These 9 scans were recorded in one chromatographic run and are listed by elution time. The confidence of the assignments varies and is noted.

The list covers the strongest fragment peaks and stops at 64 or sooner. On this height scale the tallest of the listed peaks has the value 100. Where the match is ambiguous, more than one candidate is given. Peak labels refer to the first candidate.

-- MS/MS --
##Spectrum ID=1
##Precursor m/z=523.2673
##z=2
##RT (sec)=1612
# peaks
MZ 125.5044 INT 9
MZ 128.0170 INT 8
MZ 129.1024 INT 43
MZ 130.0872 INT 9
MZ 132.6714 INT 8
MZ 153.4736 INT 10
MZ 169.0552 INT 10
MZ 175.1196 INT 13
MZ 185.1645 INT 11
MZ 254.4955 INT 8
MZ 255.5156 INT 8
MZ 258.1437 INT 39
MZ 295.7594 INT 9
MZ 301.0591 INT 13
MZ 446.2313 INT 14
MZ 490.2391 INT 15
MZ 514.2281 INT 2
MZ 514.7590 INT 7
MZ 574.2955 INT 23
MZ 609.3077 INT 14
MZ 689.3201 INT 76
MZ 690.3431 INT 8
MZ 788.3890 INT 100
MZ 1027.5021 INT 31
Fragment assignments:
y4	446.2313
y5	574.2955
y6	689.3201
y7	788.3890
b3	258.1437
y1-H2O	129.1024
y1-NH3	130.0872
prec-NH3++	514.7590
Peptide: SGIVDQNQGK
Assignment confidence: 0.90
Runners-up: none found
Elemental formula: C42H72N14O17 | Monoisotopic mass: 1044.5200 Da | Intensity explained: 64% | Bond coverage: 4 of 9

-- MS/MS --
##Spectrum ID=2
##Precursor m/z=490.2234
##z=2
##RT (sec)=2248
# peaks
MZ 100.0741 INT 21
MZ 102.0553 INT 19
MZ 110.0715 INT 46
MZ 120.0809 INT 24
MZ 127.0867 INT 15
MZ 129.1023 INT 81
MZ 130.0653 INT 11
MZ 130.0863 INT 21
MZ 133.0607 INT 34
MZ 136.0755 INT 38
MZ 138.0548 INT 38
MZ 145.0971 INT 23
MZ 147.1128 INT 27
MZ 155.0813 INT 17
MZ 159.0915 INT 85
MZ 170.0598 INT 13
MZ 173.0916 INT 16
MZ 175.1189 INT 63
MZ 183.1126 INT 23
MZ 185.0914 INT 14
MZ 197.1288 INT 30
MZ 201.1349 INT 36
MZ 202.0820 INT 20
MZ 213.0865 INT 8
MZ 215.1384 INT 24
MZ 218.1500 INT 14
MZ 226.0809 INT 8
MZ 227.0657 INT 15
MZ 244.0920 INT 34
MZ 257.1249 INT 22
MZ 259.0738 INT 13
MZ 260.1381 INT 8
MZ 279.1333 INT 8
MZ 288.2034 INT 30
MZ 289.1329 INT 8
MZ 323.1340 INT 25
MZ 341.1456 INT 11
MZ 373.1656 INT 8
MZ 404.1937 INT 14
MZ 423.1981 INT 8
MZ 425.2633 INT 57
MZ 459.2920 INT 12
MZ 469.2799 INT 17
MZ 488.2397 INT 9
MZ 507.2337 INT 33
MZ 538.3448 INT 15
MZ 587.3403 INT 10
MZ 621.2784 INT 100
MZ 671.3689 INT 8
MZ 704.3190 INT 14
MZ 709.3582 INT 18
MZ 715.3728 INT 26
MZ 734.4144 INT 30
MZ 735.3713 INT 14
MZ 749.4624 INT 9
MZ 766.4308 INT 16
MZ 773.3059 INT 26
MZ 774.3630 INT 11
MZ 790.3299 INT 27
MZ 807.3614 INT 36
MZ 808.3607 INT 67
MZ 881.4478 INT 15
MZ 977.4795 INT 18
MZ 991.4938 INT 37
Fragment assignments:
y1	175.1189
y4	507.2337
y5	621.2784
y6	807.3614
b2	173.0916
y2-NH3	289.1329
y6-NH3	790.3299
b2-H2O	155.0813
a2	145.0971
immonium W	159.0915
Peptide: ATWNSNMR
Assignment confidence: 0.95
Runners-up: none found
Elemental formula: C40H62N14O13S | Monoisotopic mass: 978.4341 Da | Intensity explained: 26% | Bond coverage: 4 of 7

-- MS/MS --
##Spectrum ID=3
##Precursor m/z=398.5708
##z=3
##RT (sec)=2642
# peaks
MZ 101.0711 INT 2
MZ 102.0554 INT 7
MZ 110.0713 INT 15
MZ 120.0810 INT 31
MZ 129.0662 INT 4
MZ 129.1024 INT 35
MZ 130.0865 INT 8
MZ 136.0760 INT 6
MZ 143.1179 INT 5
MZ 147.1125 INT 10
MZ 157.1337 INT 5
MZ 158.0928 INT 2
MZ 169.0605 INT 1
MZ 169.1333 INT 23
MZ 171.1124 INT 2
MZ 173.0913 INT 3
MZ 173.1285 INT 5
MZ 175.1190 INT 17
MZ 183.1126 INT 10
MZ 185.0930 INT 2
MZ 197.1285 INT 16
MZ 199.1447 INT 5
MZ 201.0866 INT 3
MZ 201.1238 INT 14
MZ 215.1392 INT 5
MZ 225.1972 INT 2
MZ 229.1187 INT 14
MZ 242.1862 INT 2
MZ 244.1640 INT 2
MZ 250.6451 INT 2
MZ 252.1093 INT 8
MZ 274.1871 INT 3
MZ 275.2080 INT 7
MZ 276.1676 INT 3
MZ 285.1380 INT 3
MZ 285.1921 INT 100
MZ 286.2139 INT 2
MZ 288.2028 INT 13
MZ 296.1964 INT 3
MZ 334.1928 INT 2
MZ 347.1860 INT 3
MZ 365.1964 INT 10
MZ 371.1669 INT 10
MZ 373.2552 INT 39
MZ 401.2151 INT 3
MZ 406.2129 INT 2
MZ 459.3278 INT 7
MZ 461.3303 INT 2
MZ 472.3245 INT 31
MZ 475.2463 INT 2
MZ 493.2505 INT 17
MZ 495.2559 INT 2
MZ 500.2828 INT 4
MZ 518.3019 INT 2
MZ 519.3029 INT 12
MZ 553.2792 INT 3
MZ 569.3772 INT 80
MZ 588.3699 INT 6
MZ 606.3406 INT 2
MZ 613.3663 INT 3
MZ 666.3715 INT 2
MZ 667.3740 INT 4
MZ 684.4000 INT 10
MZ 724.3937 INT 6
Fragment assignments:
y1	147.1125
y2	275.2080
y4	459.3278
y5	588.3699
b2	252.1093
b3	365.1964
b5	493.2505
b6	606.3406
y1-H2O	129.1024
y1-NH3	130.0865
b3-H2O	347.1860
b5-H2O	475.2463
immonium E	102.0554
immonium H	110.0713
Peptide: HNIAGIEAIKK
Assignment confidence: 0.90
Runners-up: none found
Elemental formula: C53H92N16O15 | Monoisotopic mass: 1192.6928 Da | Intensity explained: 21% | Bond coverage: 7 of 10

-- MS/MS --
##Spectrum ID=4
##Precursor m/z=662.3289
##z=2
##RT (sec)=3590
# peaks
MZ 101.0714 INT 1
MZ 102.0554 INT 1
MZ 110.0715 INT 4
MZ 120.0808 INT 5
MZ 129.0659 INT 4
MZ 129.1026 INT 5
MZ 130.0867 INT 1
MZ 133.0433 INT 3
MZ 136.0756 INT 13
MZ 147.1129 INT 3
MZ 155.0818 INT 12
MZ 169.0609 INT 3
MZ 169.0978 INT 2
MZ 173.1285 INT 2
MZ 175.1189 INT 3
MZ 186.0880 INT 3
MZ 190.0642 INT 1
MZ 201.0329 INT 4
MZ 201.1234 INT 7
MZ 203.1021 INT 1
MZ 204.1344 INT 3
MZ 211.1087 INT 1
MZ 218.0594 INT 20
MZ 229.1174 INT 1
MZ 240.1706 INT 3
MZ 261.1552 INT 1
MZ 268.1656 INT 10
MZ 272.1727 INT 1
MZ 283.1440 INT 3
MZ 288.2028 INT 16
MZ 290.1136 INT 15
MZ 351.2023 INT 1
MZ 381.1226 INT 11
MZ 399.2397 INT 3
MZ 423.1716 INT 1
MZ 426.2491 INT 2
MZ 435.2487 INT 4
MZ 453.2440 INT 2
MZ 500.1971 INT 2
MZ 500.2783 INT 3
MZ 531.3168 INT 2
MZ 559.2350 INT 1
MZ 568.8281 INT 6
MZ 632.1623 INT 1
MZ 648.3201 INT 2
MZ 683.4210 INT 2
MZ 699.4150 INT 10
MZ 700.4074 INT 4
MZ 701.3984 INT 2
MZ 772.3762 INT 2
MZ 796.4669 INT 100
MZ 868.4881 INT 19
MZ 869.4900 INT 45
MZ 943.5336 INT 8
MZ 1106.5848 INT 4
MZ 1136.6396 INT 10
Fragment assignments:
y1	175.1189
y7	699.4150
y8	796.4669
y9	943.5336
b2	218.0594
b3	381.1226
a2	190.0642
int. PA	169.0978
immonium F	120.0808
immonium C(cam)	133.0433
immonium Y	136.0756
Peptide: GC(cam)YFPPAAVVSR
Assignment confidence: 0.99
Runners-up: none found
Elemental formula: C60H90N16O16S | Monoisotopic mass: 1322.6441 Da | Intensity explained: 44% | Bond coverage: 5 of 11

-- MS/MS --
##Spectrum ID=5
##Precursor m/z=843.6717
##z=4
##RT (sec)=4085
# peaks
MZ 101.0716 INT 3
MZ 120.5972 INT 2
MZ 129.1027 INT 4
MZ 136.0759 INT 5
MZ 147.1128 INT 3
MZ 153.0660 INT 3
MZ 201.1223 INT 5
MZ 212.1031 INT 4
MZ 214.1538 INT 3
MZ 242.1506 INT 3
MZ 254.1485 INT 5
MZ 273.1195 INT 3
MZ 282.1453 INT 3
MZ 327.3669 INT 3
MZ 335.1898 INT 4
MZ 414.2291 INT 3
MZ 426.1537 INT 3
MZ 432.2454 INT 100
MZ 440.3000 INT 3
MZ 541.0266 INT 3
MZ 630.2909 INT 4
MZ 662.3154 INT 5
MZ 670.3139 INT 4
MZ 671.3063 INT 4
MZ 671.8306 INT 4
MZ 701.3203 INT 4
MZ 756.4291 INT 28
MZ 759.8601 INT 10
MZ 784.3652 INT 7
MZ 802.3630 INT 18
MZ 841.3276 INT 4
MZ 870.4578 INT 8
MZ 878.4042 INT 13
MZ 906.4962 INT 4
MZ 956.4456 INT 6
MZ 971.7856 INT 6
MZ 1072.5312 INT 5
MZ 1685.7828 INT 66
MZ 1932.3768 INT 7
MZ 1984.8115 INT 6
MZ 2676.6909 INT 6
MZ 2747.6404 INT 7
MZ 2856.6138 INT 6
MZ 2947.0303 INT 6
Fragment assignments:
y1	147.1128
y3	335.1898
y4	432.2454
y7	756.4291
y8	870.4578
b4	273.1195
b8	630.2909
b9	701.3203
b10	802.3630
b12	956.4456
y1-H2O	129.1027
y4-H2O	414.2291
b10-H2O	784.3652
int. LS	201.1223
int. NP	212.1031
immonium Q	101.0716
Peptide: SGAGSAQAATPGLSQGIGLTVAQEM(ox)TTNPNIPSTK
Assignment confidence: 0.90
Runners-up: none found
Elemental formula: C140H235N41O53S | Monoisotopic mass: 3370.6675 Da | Intensity explained: 51% | Bond coverage: 10 of 34

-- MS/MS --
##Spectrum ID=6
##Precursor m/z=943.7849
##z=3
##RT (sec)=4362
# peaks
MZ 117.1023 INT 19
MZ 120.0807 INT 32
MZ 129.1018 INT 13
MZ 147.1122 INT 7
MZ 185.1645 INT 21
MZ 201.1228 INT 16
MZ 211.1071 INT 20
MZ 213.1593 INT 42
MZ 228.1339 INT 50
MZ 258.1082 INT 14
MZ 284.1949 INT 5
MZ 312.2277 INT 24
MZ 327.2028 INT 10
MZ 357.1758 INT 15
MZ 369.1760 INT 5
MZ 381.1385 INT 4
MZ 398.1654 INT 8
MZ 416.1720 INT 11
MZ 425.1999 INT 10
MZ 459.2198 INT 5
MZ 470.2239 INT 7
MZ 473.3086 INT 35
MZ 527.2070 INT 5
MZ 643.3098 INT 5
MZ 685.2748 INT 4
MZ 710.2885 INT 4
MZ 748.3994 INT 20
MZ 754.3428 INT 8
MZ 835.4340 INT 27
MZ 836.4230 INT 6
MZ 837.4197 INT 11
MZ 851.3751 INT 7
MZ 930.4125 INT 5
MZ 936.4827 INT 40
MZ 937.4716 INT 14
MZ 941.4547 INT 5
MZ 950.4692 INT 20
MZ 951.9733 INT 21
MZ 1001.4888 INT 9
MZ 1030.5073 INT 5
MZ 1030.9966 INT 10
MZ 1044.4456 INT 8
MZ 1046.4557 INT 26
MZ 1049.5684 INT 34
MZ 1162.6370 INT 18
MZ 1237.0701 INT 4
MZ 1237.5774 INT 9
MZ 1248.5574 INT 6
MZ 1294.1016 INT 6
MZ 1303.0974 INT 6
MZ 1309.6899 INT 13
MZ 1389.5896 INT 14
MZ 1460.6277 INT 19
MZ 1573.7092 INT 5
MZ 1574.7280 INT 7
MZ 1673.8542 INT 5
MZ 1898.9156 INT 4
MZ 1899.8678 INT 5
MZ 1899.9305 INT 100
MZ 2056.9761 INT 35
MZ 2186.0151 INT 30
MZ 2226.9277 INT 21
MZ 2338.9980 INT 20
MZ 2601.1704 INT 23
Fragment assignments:
y1	147.1122
y4	473.3086
y7	748.3994
y8	835.4340
y9	936.4827
y10	1049.5684
y11	1162.6370
y15	1673.8542
y15++	837.4197
y17	1899.9305
y17++	950.4692
y23++	1237.0701
b2	228.1339
b3	357.1758
b6	643.3098
b9	930.4125
y1-H2O	129.1018
y17-H2O++	941.4547
b2-NH3	211.1071
b7-H2O	754.3428
b22-H2O	2338.9980
int. QE	258.1082
int. PTK	327.2028
immonium F	120.0807
y23++ isotope	1237.5774
Peptide: VQEGTQEGTPEGC(cam)FFLLTSGSMPTKK
Assignment confidence: 0.90
Runners-up: none found
Elemental formula: C122H193N31O42S2 | Monoisotopic mass: 2828.3361 Da | Intensity explained: 52% | Bond coverage: 12 of 25

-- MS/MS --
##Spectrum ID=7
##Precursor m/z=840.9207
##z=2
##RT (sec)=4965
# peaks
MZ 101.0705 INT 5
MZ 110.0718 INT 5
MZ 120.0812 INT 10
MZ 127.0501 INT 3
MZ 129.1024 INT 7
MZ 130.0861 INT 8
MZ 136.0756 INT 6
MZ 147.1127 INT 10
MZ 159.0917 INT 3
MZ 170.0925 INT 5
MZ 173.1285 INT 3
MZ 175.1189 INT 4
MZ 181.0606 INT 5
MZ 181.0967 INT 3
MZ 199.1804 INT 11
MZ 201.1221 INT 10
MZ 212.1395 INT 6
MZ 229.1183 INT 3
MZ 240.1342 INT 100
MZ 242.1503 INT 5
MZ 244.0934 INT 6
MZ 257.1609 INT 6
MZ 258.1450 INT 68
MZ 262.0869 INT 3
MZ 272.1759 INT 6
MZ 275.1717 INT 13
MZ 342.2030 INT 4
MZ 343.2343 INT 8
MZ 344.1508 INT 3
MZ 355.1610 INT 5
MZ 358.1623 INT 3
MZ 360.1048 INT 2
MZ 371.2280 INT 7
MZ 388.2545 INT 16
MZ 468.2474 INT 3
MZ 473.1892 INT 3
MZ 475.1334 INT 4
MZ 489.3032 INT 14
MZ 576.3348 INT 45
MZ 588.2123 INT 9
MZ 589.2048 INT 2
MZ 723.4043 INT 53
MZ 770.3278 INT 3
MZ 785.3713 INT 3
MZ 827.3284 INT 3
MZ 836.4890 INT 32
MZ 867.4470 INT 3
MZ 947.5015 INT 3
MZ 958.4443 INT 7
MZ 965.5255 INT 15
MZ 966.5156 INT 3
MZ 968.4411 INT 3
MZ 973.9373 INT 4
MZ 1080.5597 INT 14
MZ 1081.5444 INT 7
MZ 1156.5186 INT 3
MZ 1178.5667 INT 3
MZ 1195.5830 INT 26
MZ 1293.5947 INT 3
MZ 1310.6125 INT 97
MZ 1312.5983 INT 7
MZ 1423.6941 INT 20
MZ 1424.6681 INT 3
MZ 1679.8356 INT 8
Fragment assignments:
y1	147.1127
y2	275.1717
y3	388.2545
y4	489.3032
y5	576.3348
y6	723.4043
y7	836.4890
y8	965.5255
y9	1080.5597
y10	1195.5830
y11	1310.6125
y12	1423.6941
b3	258.1450
b4	371.2280
b9	958.4443
b12	1293.5947
y1-H2O	129.1024
y1-NH3	130.0861
y2-H2O	257.1609
y10-NH3	1178.5667
b2-H2O	127.0501
b3-H2O	240.1342
b5-H2O	468.2474
a4	343.2343
int. SL-CO	173.1285
int. SL	201.1221
int. LD	229.1183
int. LQ	242.1503
int. LLD	342.2030
int. DEL	358.1623
int. DDE	360.1048
int. DDEL	473.1892
int. DDDE	475.1334
immonium Q	101.0705
immonium F	120.0812
Peptide: GSLLDDDELFSTLQK
Assignment confidence: 0.99
Runners-up: none found
Elemental formula: C73H117N17O28 | Monoisotopic mass: 1679.8254 Da | Intensity explained: 83% | Bond coverage: 12 of 14

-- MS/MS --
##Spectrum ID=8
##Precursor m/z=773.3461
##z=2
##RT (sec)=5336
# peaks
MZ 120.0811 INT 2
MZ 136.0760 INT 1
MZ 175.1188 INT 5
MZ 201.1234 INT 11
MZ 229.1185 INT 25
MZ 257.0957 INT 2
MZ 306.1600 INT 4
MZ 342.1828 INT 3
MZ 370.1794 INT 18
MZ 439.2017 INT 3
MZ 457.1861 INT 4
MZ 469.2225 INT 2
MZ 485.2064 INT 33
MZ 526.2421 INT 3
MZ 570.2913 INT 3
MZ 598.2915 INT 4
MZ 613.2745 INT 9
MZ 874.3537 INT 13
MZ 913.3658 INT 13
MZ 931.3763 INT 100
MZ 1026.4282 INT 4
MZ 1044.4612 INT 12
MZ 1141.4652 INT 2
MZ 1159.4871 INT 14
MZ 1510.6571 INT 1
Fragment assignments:
y1	175.1188
y2	306.1600
y3	469.2225
y4	526.2421
y5	613.2745
y7	874.3537
y8	931.3763
y9	1044.4612
y10	1159.4871
y8-H2O	913.3658
y8-H2O++	457.1861
int. ID-CO	201.1234
int. ID	229.1185
immonium Y	136.0760
Peptide: C(cam)IIDIGTC(cam)SGYMR
Assignment confidence: 0.99
Runners-up: none found
Elemental formula: C63H104N18O21S3 | Monoisotopic mass: 1544.6786 Da | Intensity explained: 74% | Bond coverage: 9 of 12

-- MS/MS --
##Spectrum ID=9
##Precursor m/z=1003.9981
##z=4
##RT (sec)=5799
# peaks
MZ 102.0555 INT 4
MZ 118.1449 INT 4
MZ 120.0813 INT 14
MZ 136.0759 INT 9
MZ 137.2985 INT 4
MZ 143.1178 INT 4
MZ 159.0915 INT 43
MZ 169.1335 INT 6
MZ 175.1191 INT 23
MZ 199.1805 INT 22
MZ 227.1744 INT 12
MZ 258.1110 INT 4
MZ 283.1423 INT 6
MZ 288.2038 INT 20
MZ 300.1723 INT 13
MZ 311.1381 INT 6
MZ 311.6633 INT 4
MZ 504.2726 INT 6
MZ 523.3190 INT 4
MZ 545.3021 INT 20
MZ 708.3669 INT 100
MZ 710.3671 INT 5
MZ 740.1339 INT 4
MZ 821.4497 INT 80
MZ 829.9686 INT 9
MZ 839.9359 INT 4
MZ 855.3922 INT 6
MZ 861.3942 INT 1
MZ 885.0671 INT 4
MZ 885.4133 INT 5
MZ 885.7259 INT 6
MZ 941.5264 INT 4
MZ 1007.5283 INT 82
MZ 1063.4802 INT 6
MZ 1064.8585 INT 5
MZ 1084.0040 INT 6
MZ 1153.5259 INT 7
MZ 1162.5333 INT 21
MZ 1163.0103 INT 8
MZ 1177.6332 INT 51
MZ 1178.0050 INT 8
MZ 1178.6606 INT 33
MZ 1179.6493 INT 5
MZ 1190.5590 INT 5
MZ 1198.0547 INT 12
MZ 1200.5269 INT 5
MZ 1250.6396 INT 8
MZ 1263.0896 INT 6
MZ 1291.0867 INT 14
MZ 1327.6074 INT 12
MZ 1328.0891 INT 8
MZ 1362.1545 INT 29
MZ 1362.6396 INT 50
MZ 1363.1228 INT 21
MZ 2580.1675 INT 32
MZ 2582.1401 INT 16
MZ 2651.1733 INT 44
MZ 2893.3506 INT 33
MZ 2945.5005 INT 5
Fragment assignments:
y1	175.1191
y2	288.2038
y4	545.3021
y5	708.3669
y6	821.4497
y7	1007.5283
y7++	504.2726
y9	1177.6332
b2	227.1744
b21++	1162.5333
b22++	1198.0547
b24++	1291.0867
b26++	1362.1545
b28	2893.3506
b30+++	1064.8585
b21-H2O++	1153.5259
a2	199.1805
int. IW	300.1723
immonium E	102.0555
immonium Y	136.0759
immonium W	159.0915
Peptide: ILAELDTDRIEVENC(cam)GHAESAAEGAALGIWLYQELR
Assignment confidence: 0.45
Runners-up: ILAELDTDRIEVENC(cam)GHAESAAEGAALGIWIYQELR (0.45)

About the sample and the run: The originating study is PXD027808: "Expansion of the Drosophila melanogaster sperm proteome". Sample organism: Drosophila melanogaster. Sample details: strain: w1118; material: sperm from seminal vesicles; time: 7 days old; medium: cornmeal medium. Digestion enzyme: trypsin. Data were collected on Q Exactive.